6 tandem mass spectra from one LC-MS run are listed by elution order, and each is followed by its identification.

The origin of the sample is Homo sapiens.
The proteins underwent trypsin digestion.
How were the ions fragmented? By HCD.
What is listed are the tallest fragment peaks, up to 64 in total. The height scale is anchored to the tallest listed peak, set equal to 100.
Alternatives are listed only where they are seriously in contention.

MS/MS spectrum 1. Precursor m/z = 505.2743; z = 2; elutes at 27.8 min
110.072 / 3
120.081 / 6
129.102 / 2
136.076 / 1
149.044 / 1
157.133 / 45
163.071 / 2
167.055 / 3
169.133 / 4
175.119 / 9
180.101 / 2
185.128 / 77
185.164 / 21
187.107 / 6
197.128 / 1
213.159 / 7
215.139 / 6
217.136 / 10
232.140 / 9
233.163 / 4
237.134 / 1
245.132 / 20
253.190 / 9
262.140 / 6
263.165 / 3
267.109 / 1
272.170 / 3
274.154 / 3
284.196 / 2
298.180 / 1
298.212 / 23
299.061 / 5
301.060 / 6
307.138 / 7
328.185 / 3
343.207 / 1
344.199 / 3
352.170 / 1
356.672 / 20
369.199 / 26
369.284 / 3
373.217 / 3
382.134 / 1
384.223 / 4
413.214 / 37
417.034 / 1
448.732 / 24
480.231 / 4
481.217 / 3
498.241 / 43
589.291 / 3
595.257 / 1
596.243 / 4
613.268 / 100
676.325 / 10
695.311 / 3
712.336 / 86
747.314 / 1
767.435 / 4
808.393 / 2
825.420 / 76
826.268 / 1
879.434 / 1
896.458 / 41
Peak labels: y1 +R (175.119) | y2 +G (232.140) | y3 +H (369.199) | y4 +Q[Deamidated] (498.241) | y5 +D (613.268) | y5 2+ (307.138) | y6 +V (712.336) | y6 2+ (356.672) | y7 +L (825.420) | y7 2+ (413.214) | y8 +A (896.458) | y8 2+ (448.732) | b2 +IA (185.128) | b3 +L (298.212) | y3-NH3 (352.170) | y4-H2O (480.231) | y4-NH3 (481.217) | y5-H2O (595.257) | y5-NH3 (596.243) | y6-NH3 (695.311) | y7-NH3 (808.393) | y8-NH3 (879.434) | a2 (157.133) | internal-LV-CO (185.164) | internal-LV (213.159) | internal-Q[Deamidated]H (267.109) | internal-ALV (284.196) | internal-LVD (328.185) | internal-DQ[Deamidated]H (382.134) | immonium H (110.072)
Top candidate: IALVDQ[Deamidated]HGR [almost certain]
Bonds covered: 8 of 8

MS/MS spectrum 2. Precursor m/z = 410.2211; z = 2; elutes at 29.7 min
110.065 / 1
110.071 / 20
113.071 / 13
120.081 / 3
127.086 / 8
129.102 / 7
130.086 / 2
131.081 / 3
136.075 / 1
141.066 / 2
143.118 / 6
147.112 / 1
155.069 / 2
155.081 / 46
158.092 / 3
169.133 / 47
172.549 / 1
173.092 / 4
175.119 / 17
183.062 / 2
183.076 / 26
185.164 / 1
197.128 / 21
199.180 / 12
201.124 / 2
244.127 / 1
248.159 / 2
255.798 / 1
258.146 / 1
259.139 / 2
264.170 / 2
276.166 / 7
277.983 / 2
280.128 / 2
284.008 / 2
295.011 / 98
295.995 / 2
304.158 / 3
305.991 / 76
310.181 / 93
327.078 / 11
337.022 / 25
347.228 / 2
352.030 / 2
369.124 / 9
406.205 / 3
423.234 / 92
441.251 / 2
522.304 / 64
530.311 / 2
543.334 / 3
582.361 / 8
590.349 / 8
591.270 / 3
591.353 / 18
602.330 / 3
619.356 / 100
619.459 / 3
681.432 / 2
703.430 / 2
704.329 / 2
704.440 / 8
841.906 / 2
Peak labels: y1 +R (175.119) | y2 +T (276.166) | y3 +F (423.234) | y4 +V (522.304) | y5 +P (619.356) | y5 2+ (310.181) | y1-NH3 (158.092) | y2-NH3 (259.139) | y3-NH3 (406.205) | y5-NH3 (602.330) | b2-H2O (183.076) | b3-H2O (280.128) | a2 (173.092) | internal-PV-CO (169.133) | internal-PV (197.128) | immonium F (120.081)
Top candidate: [Acetyl]-SAPVFTR [almost certain]
Bonds covered: 5 of 6

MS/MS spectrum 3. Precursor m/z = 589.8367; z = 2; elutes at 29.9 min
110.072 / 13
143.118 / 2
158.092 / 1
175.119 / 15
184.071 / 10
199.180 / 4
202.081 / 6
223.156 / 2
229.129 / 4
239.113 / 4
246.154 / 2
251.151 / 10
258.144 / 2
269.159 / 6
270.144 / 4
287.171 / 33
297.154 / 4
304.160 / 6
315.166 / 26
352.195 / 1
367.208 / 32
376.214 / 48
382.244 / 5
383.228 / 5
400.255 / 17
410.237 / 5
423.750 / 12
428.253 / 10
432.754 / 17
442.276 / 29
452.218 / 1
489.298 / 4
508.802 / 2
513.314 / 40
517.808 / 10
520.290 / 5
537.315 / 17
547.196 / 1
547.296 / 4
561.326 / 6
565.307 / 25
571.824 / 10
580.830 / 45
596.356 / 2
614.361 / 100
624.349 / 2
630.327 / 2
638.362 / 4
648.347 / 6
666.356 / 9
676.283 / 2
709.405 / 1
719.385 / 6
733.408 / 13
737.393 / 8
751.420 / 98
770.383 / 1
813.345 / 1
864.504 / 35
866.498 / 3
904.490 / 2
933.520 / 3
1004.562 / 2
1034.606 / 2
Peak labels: y1 +R (175.119) | y2 +A (246.154) | y4 +PV (442.276) | y5 +A (513.314) | y6 +T (614.361) | y7 +H (751.420) | y7 2+ (376.214) | y8 +L (864.504) | y8 2+ (432.754) | y9 2+ +L (489.298) | y10 +G (1034.606) | y10 2+ (517.808) | y11 2+ +S (561.326) | b3 +GSG (202.081) | b4 +L (315.166) | b5 +L (428.253) | b6 +H (565.307) | b7 +T (666.356) | b8 +A (737.393) | b10 +PV (933.520) | y1-NH3 (158.092) | y2-NH3 (229.129) | y6-H2O (596.356) | y7-H2O (733.408) | y7-H2O 2+ (367.208) | y8-H2O 2+ (423.750) | y10-H2O 2+ (508.802) | b3-H2O (184.071) | b4-H2O (297.154) | b5-H2O (410.237) | b6-H2O (547.296) | b7-H2O (648.347) | b8-H2O (719.385) | a4 (287.171) | a5 (400.255) | a6 (537.315) | a7 (638.362) | parent-H2O 2+ (580.830) | internal-LH-CO (223.156) | internal-HT (239.113) | internal-LH (251.151) | internal-SGL (258.144) | internal-TAP (270.144) | internal-LHT (352.195) | immonium H (110.072)
Top candidate: GSGLLHTAPVAR [almost certain]
Bonds covered: 10 of 11

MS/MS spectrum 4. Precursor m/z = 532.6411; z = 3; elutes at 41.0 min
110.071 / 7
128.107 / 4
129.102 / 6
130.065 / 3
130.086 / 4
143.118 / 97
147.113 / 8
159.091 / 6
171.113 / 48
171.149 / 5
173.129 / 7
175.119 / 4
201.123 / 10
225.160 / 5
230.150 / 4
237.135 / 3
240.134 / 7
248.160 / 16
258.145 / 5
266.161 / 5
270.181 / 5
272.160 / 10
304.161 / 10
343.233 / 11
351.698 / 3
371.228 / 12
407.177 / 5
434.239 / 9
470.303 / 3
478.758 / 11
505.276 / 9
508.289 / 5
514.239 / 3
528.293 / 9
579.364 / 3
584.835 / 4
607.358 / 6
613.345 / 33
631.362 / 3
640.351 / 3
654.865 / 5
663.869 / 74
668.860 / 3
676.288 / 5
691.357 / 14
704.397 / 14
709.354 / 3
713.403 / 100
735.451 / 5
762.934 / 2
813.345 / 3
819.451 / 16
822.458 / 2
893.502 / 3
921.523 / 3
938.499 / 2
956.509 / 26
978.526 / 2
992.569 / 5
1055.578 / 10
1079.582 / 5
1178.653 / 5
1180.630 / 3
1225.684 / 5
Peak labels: y1 +K (147.113) | y2 +T (248.160) | y3 +W (434.239) | y4 +A (505.276) | y5 +W (691.357) | y6 +K (819.451) | y7 +H (956.509) | y7 2+ (478.758) | y8 +V (1055.578) | y8 2+ (528.293) | y9 2+ +L (584.835) | y10 +G (1225.684) | y10 2+ (613.345) | y11 2+ +T (663.869) | y12 2+ +V (713.403) | y13 2+ +V (762.934) | b2 +AV (171.113) | b3 +V (270.181) | b4 +T (371.228) | y1-H2O (129.102) | y1-NH3 (130.086) | y2-H2O (230.150) | y7-H2O (938.499) | y11-H2O 2+ (654.865) | y12-H2O 2+ (704.397) | a2 (143.118) | a4 (343.233) | internal-VT-CO (173.129) | internal-VT (201.123) | internal-VH (237.135) | internal-VTG-H2O (240.134) | internal-VTG (258.145) | internal-HK (266.161) | internal-TGL (272.160) | immonium H (110.071) | immonium W (159.091)
Top candidate: AVVTGLVHKWAWTK [almost certain]
Bonds covered: 13 of 13

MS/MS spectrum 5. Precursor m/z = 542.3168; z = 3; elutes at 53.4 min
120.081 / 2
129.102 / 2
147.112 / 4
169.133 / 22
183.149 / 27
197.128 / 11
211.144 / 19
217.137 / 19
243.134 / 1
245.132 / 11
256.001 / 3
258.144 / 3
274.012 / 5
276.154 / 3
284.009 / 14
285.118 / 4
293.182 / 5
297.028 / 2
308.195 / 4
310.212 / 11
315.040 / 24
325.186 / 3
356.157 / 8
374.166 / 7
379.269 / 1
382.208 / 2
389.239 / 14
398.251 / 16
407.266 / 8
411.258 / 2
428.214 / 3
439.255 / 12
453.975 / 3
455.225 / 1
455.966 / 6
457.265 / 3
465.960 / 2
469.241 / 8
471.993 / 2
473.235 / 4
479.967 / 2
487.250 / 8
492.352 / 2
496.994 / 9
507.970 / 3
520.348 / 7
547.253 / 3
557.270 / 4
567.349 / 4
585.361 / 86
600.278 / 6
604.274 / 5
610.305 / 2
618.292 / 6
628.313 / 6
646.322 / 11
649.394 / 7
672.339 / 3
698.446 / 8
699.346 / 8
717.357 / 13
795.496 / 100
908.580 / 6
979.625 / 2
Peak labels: y1 +K (147.112) | y2 +E (276.154) | y3 +L (389.239) | y5 +PV (585.361) | y5 2+ (293.182) | y6 +L (698.446) | y7 +P (795.496) | y7 2+ (398.251) | y8 +L (908.580) | y9 +A (979.625) | b2 +LM (245.132) | b7 (646.322) | b8 +A (717.357) | y1-H2O (129.102) | y2-H2O (258.144) | y5-H2O (567.349) | b6-H2O (557.270) | b7-H2O (628.313) | b8-H2O (699.346) | a2 (217.137) | internal-PV-CO (169.133) | internal-LP-CO (183.149) | internal-PV (197.128) | internal-LP (211.144) | internal-LE (243.134) | internal-PLP (308.195) | internal-LPV (310.212) | internal-PLPV (407.266) | internal-PVLE (439.255) | internal-PLPVL (520.348) | internal-PLPVLE (649.394)
Top candidate: LMVSGSAALPLPVLEK [almost certain]
Bonds covered: 9 of 15

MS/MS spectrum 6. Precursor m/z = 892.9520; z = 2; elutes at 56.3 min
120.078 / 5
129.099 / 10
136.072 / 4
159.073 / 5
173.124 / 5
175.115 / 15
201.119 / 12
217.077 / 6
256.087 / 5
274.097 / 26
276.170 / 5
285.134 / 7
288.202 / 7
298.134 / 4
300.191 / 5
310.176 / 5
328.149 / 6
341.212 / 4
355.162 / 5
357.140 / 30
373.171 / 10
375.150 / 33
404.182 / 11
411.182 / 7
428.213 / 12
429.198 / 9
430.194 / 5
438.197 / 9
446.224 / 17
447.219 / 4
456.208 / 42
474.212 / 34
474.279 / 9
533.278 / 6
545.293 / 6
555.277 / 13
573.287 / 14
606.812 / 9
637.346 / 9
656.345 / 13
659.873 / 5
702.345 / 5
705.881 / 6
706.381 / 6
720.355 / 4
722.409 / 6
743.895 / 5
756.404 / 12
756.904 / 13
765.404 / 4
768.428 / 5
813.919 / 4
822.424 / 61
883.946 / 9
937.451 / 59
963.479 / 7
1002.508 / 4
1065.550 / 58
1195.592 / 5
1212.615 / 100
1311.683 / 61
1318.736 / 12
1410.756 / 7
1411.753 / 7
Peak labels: y2 +IR (288.202) | y3 +W (474.279) | y4 +Y (637.346) | y5 +Q (765.404) | y6 +G (822.424) | y7 +D (937.451) | y8 +K (1065.550) | y8 2+ (533.278) | y9 +F (1212.615) | y9 2+ (606.812) | y10 +V (1311.683) | y10 2+ (656.345) | y11 +V (1410.756) | y11 2+ (705.881) | y12 2+ +T (756.404) | y13 2+ +D (813.919) | b4 (375.150) | b6 +VV (573.287) | b7 +F (720.355) | b9 +KD (963.479) | y9-NH3 (1195.592) | b4-H2O (357.140) | b5-H2O (456.208) | b6-H2O (555.277) | b7-H2O (702.345) | a6 (545.293) | parent-H2O 2+ (883.946) | internal-FK (276.170) | internal-TVV (300.191) | internal-GDTV (373.171) | y11 2+ isotope (706.381) | y12 2+ isotope (756.904) | y11 isotope (1411.753)
Top candidate: TGDTVVFKDGQYWIR [almost certain]
Bonds covered: 12 of 14